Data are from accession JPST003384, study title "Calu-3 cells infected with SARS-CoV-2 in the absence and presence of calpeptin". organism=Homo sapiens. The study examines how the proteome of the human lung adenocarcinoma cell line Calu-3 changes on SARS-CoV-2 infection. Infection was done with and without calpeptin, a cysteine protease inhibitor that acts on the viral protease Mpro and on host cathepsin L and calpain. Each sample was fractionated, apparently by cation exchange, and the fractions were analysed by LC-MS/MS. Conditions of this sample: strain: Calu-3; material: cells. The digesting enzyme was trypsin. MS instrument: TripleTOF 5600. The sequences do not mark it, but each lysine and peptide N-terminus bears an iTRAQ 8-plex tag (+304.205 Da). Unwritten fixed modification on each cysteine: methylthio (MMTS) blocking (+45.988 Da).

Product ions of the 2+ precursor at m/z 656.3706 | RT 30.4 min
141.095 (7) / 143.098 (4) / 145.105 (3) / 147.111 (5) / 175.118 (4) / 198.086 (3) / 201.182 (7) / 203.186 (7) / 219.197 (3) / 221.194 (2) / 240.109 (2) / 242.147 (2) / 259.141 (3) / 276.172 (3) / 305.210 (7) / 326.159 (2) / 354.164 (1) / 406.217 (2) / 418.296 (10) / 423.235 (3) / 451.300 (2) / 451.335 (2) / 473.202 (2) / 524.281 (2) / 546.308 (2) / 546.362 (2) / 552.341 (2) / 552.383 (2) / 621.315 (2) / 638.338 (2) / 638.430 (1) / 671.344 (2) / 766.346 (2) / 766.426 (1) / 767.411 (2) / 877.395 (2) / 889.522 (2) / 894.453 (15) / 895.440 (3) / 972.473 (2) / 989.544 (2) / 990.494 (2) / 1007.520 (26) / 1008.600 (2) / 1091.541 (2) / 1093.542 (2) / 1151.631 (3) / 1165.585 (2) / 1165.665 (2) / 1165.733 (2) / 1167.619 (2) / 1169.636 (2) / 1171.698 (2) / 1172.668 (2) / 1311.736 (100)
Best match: IQQNTFTR
Posterior probability: 0.99
Modifications: only the fixed ones | Chemical formula: C50[13C]7H94N17[15N]O17 | Calculated monoisotopic mass: 1310.7250 Da | Bonds covered: 7 of 7
Ions assigned:
y1: 175.118
y2: 276.172
y3: 423.235
y4: 524.281
y5: 638.338
y7: 894.453
b1: 418.296
b2: 546.362
b5: 889.522
y2-NH3: 259.141
y3-NH3: 406.217
p: 1311.736